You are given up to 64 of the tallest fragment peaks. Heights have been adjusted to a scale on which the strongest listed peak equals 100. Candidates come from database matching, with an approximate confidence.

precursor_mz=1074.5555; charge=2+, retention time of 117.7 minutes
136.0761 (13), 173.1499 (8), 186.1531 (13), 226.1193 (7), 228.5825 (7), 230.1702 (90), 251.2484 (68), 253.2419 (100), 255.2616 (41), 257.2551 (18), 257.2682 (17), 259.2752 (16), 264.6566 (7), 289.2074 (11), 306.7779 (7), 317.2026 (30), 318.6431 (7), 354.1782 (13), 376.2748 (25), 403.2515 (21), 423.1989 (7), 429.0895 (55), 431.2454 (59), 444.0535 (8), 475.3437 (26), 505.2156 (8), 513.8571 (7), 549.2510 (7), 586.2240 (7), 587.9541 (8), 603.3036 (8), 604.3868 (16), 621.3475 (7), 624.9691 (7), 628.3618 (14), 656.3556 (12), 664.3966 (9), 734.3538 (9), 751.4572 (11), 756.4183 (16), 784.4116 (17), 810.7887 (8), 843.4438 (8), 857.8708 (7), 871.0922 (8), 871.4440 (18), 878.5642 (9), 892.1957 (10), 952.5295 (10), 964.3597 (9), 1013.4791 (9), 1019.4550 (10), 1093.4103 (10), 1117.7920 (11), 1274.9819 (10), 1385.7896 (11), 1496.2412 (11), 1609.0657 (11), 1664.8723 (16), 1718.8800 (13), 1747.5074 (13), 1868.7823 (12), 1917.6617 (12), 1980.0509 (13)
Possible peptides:
* (+229.16)-SNPQQSYYAEFEVK(+229.16) | 0.99
Modifications: a TMT 6/10/11-plex tag on the N-terminus and a TMT 6/10/11-plex tag on K14
Elemental formula: C92[13C]8H148N20[15N]2O30
Monoisotopic mass: 2147.0941 Da
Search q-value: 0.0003
Source protein: Complement C3-like (A0A3Q2EAS2)
Organism: Cyprinodon variegatus
Residues whose order the peaks leave open: P3-Q4, Y7-E10
Labelled peaks:
- 136.0761: Y immonium
- 230.1702: intact tag
- 289.2074: a1
- 317.2026: b1
- 354.1782: internal-PQQ
- 376.2748: y1
- 403.2515: a2
- 431.2454: b2
- 475.3437: y2
- 604.3868: y3
- 628.3618: a4
- 656.3556: b4
- 751.4572: y4
- 756.4183: a5
- 784.4116: b5
- 871.4440: b6

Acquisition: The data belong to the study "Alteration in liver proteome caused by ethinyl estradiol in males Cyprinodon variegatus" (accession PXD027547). Sampled organism(s): Cyprinodon variegatus. Experimental condition: run type: fraction series; material: liver; sex: male; TMT mix: 5 ethinyl estradiol 100 ng/L pools and 5 solvent control (DMSO) pools; time: 7 days exposure. Proteins were subjected to digestion with trypsin. The instrument in this experiment was LTQ Orbitrap Elite.